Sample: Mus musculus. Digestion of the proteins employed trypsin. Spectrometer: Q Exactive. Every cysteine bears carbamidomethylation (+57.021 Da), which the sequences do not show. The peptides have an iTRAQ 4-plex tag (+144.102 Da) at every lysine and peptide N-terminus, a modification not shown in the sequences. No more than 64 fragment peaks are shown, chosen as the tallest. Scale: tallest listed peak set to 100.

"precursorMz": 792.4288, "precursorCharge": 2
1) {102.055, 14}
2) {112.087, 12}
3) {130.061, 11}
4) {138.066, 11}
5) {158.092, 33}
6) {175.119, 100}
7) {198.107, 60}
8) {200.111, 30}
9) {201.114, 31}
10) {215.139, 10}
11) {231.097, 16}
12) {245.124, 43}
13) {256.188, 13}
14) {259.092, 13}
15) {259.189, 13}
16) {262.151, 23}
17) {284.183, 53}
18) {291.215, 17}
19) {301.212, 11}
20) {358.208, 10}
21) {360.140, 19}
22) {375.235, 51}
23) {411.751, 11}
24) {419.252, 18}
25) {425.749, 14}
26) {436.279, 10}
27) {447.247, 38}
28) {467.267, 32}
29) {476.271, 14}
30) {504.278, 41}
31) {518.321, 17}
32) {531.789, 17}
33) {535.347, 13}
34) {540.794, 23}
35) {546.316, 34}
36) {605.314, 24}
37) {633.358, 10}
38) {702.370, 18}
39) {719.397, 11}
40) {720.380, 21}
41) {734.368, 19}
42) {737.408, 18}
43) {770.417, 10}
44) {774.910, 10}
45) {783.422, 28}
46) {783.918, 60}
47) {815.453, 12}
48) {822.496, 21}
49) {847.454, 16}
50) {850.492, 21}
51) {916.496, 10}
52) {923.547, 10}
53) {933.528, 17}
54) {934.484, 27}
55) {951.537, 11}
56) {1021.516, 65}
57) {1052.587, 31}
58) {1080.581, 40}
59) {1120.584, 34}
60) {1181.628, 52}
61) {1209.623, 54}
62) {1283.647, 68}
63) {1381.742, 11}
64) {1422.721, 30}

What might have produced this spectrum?
RYVSSLTEEISR (confident, 99%)

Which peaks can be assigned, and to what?
175.119 [y1] | 1283.647 [y11] | 1021.516 [y9] | 783.918 [precursor-NH3 2+] | 1209.623 [b9] | 1181.628 [a9] | 375.235 [y3] | 245.124 [y2-NH3] | 504.278 [y4] | 1080.581 [b8] | 447.247 [b2-NH3] | 546.316 [b3-NH3] | 1120.584 [y10] | 158.092 [y1-NH3] | 467.267 [b7-H2O 2+] | 1052.587 [a8] | 783.422 [precursor-H2O 2+] | 934.484 [y8] | 605.314 [b9 2+] | 262.151 [y2] | 540.794 [b8 2+] | 822.496 [a6] | 850.492 [b6] | 720.380 [b5-NH3] | 734.368 [y6] | 360.140 [internal TEE] | 737.408 [b5] | 933.528 [b7-H2O] | 531.789 [b8-H2O 2+] | 231.097 [internal TE] | 847.454 [y7] | 102.055 [E immonium] | 425.749 [b6 2+] | 476.271 [b7 2+] | 259.092 [internal EE] | 535.347 [a3] | 112.087 [R-NH3 immonium] | 951.537 [b7] | 301.212 [b1] | 719.397 [b5-H2O] | 215.139 [internal LT] | 358.208 [y3-NH3] | 436.279 [a2] | 923.547 [a7]

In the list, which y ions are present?
y1, y2, y3, y4, y6, y7, y8, y9, y10 and y11.